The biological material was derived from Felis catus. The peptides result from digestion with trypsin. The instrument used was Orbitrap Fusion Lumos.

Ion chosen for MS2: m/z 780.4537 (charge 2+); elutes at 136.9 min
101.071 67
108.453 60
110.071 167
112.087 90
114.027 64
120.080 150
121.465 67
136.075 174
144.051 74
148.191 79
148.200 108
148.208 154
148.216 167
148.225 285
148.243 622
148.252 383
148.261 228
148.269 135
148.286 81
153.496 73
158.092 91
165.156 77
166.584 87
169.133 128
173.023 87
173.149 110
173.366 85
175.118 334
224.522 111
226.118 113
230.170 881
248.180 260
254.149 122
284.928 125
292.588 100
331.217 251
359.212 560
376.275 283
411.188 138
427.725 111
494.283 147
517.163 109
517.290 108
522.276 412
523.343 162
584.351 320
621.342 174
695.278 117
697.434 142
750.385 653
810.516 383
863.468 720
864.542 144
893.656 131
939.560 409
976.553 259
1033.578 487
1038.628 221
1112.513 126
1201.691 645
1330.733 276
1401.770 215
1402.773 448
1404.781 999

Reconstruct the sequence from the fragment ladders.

The precursor is at m/z 780.4537, its charge is 2+, and its neutral mass is 1558.893 Da.

y ions in order from the C-terminus, measured from water plus a proton (19.018):
y1 175.118: +156.100 = R
y? 584.351: +409.233 = a stretch that the mass alone does not identify
y? 697.434: +113.083 = L/I
y? 810.516: +113.082 = L/I
y? 939.560: +129.044 = E
y? 1038.628: +99.068 = V
y? 1201.691: +163.063 = Y
Last y -> MH+ (whole peptide): 358.21 = E with the terminal +229.16

b ladder, starting at 1.007 for a proton, read from the N-terminus:
b1 359.212: +358.205 = E with the terminal +229.16
b2 522.276: +163.064 = Y
b3 621.342: +99.066 = V
b4 750.385: +129.043 = E
b5 863.468: +113.083 = L/I
b6 976.553: +113.085 = L/I
b7 1033.578: +57.025 = G

Across the two ladders, b 1033.578 to the complement of y 175.118: 352.21 = a stretch that the mass alone does not identify

The steps fix [+229.1629]-EYVELLG<gap 352.21>R, where a mass stands for residues that they leave open. I and L are not distinguished.

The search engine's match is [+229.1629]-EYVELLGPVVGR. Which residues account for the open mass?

PVVG weighs 352.211, for the gap of 352.21.
The whole peptide comes to 1558.892 Da, against 1558.893 measured.

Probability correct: 99%
Annotation:
112.087,imm(R-NH3)
136.075,imm(Y)
158.092,y1-NH3
175.118,y1
230.170,whole tag
254.149,int. GPV
331.217,a1
359.212,b1
494.283,a2
522.276,b2
584.351,y6
621.342,b3
697.434,y7
750.385,b4
810.516,y8
863.468,b5
939.560,y9
976.553,b6
1033.578,b7
1038.628,y10
1201.691,y11